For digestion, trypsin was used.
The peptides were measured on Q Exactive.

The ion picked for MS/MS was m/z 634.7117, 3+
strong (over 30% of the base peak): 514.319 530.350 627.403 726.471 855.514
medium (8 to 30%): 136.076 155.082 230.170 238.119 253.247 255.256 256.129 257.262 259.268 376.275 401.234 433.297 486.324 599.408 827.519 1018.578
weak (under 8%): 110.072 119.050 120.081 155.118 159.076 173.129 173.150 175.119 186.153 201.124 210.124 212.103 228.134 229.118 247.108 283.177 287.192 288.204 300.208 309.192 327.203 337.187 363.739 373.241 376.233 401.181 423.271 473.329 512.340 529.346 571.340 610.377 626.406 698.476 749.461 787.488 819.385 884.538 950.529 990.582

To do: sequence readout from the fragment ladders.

A precursor at m/z 634.7117 with charge 3+ means a neutral mass of 1901.113 Da.

The y-ion series, read from the C-terminus, with a start of 19.018 (water plus a proton):
y1 376.275: +357.257 = K(+229.16)
y2 433.297: +57.022 = G
y3 530.350: +97.053 = P
y? 787.488: +257.138 = a mass that would fit R + T
y? 884.538: +97.050 = P
MH+ minus the last y ion: 1017.58 = a stretch that the mass alone does not identify

Stepping through the b ions from the N-terminus, beginning from a proton (1.007):
b1 287.192: +286.185 = G with the terminal +229.16
b2 401.234: +114.042 = N
b3 514.319: +113.085 = L/I
b4 627.403: +113.084 = L/I
b5 726.471: +99.068 = V
b6 855.514: +129.043 = E
b7 1018.578: +163.064 = Y

That gives [+229.1629]-GNLLVEYP[257.138 Da]PGK[+229.1629]; these steps do not settle the rest. Each L may be isoleucine.

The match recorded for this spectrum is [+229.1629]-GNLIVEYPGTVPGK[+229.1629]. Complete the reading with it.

257.138 = GTV (calculated 257.138)
The whole peptide comes to 1901.103 Da, against 1901.113 measured.

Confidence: 0.99
Peak identities: y3 at 530.35; b4 at 627.40; b6 at 855.51; b3 at 514.32; b5 at 726.47; Imm-Y at 136.08; internal PGT-H2O at 238.12; y2 at 433.30; y1 at 376.28; intact tag at 230.17; a3 at 486.32; b2 at 401.23; b7 at 1018.58; a6 at 827.52; internal PG at 155.08; internal PGT at 256.13; a4 at 599.41; a7 at 990.58; y7 at 884.54; a5 at 698.48; internal NL at 228.13; internal VE at 229.12; b1 at 287.19; a2 at 373.24; y6 at 787.49; internal TV at 201.12; y3-H2O at 512.34; internal TV-CO at 173.13; b4-NH3 at 610.38; internal GT at 159.08